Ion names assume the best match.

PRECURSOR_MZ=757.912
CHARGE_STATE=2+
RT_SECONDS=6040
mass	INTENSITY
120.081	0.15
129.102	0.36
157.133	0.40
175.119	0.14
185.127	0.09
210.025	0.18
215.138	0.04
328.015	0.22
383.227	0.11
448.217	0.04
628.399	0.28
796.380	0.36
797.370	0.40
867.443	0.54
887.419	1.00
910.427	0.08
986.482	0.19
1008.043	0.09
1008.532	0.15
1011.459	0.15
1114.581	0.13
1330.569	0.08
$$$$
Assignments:
175.119: y1+
448.217: y4+
887.419: y9+
986.482: y10+
1114.581: y11+
215.138: b2+
628.399: b6+
383.227: b4-H2O+
Ranking: {"TLSVKVPAGVDTGDR": 0.90}
Modified residues: none
Intensity explained: 37%
From protein: Chaperone protein DnaJ (dnaJ, Q88DU3)
Location: 214-228

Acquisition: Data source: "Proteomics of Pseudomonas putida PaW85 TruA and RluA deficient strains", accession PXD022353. The biological source of the sample is Pseudomonas putida KT2440. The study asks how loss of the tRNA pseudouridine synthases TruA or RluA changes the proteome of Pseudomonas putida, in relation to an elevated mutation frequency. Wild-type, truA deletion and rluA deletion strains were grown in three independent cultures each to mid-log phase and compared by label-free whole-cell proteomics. Recorded for this sample: strain: PaW85 (KT2440 isogenic); material: whole cells; genotype: wild type; medium: M9 glucose + casamino acids; time: mid-log phase. Protease used: trypsin. Instrument of acquisition: LTQ Orbitrap XL.